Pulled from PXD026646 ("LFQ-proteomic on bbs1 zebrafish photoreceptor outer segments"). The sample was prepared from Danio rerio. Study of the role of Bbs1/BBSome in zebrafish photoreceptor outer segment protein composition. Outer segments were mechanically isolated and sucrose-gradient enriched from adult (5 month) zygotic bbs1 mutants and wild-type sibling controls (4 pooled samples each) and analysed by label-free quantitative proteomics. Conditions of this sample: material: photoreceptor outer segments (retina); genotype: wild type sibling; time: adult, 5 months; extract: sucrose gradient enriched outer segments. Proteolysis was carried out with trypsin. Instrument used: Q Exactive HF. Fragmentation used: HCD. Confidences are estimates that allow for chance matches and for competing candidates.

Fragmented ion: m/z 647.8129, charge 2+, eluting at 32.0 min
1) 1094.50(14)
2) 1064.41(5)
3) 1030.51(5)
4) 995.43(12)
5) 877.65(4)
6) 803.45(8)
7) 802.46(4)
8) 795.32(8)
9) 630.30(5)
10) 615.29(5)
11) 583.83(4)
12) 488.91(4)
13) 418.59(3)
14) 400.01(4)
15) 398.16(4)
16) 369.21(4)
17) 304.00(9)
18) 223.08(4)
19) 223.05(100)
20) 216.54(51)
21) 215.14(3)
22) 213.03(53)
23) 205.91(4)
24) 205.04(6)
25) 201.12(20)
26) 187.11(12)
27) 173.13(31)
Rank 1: TVVSIM(ox)EDQKE
Match probability: 90%
Runners-up: none
Mods: oxidation on M6
Matched intensity: 25%
Protein: NAD(P)H oxidoreductase RTN4IP1, mitochondrial (rtn4ip1, Q7T3C7)
Protein's organism: Danio rerio
Fragment annotation: y6 (795.32), y6^2 (398.16), y8 (995.43), y9 (1094.50), b2 (201.12), y9-64 (1030.51), b4-18 (369.21), a2 (173.13)